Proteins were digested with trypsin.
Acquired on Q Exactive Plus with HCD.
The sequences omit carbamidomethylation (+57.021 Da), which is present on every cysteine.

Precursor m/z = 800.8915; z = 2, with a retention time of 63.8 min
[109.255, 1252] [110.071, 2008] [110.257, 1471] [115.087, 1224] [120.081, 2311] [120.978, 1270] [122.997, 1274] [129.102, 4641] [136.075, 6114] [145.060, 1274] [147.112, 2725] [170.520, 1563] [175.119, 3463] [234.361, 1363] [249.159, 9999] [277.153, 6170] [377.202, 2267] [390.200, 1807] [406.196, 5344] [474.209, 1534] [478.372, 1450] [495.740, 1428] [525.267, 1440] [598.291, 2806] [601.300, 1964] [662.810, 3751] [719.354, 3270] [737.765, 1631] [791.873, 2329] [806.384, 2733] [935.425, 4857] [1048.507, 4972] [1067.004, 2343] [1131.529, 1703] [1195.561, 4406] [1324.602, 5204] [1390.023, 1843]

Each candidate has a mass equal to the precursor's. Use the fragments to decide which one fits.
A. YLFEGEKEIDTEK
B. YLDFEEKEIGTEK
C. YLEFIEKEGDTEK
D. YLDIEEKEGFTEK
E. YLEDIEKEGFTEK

YLEFIEKEGDTEK, candidate C.

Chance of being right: 99%
Annotation: 249.159 = a2, 277.153 = b2, 136.075 = immonium Y, 406.196 = b3, 1324.602 = y11, 1048.507 = y9, 935.425 = y8, 129.102 = y1-H2O, 1195.561 = y10, 662.810 = y11 2+, 719.354 = y12 2+, 598.291 = y10 2+, 806.384 = y7, 147.112 = y1, 791.873 = precursor-H2O 2+, 120.081 = immonium F, 377.202 = y3, 390.200 = int(LEF), 474.209 = y4-H2O